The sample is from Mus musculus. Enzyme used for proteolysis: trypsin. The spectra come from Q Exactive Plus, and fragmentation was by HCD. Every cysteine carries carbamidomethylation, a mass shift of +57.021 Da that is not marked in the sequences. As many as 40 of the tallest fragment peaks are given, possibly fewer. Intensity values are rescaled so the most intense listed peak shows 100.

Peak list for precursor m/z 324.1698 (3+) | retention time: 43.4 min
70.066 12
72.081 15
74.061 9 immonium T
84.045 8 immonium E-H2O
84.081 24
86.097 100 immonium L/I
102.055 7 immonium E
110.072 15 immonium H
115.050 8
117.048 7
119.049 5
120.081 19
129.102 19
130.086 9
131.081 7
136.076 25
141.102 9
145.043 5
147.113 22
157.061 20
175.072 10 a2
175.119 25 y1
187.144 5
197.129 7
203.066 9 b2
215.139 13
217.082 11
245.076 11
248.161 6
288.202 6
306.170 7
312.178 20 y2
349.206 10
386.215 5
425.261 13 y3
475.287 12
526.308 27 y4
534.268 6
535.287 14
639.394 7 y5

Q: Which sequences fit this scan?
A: SDELTIHR
Reliability: very high, 99%
Also possible: none found

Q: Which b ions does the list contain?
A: b2.

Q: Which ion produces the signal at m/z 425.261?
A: The ion y3 gives the peak at m/z 425.261; it corresponds to the last 3 residues (IHR), charge 1+.

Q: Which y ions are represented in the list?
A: y1, y2, y3, y4 and y5.

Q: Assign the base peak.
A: Ion: immonium L/I. m/z: 86.097. Corresponds to the immonium ion of leucine or isoleucine.